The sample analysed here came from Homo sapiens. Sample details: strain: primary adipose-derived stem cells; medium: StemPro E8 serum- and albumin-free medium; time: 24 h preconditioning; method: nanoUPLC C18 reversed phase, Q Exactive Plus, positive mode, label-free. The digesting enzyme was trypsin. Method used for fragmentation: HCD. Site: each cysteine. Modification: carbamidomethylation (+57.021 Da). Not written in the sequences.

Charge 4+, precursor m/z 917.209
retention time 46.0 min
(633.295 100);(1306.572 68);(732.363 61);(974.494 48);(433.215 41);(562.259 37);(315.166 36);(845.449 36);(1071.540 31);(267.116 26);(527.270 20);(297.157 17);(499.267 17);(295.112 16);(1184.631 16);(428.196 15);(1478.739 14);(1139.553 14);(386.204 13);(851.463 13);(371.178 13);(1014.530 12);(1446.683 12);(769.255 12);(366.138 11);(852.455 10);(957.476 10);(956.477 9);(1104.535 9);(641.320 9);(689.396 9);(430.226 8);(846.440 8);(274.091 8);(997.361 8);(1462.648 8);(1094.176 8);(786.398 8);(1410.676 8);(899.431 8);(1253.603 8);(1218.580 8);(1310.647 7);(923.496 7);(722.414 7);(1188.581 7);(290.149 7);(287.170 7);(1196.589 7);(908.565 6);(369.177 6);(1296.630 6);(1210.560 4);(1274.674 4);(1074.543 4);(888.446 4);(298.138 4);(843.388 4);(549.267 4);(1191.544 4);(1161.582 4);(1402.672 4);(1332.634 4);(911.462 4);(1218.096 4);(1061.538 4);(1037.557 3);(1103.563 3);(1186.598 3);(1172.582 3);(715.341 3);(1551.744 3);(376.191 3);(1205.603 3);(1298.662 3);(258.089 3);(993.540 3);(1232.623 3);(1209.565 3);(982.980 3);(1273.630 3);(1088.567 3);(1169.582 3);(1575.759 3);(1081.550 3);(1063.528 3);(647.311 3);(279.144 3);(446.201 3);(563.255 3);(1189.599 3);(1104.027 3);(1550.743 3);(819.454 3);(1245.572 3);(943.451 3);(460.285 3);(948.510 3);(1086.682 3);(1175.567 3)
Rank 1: NSIAYMDEETGNLKKAVILQGSNDVELVAEGNSR picked at isotope +1 [probable, 90%]
Chemical formula: C154H254N44O57S | From protein: Collagen alpha-2(I) chain (COL1A2, P08123) | Taxon: Homo sapiens | Residues whose order the peaks leave open: S2-I3, M6-Q20, G21-N23, N32-R34
Peaks accounted for:
| m/z | ion |
|---|---|
| 633.295 | y6 |
| 732.363 | y7 |
| 974.494 | y9 |
| 433.215 | y4 |
| 562.259 | y5 |
| 315.166 | b3 |
| 845.449 | y8 |
| 267.116 | YM-CO internal |
| 297.157 | b3-H2O |
| 295.112 | YM internal |
| 386.204 | b4 |
| 1446.683 | y14 |
| 957.476 | y9-NH3 |
| 956.477 | y9-H2O |
| 1410.676 | b26(2+) |
| 1188.581 | y11 |
| 287.170 | a3 |
| 369.177 | b4-NH3 |
| 1296.630 | b24(2+) |
| 888.446 | y33(4+) |
| 298.138 | b3-NH3 |
| 549.267 | b5 |
| 715.341 | y7-NH3 |
| 376.191 | y3 |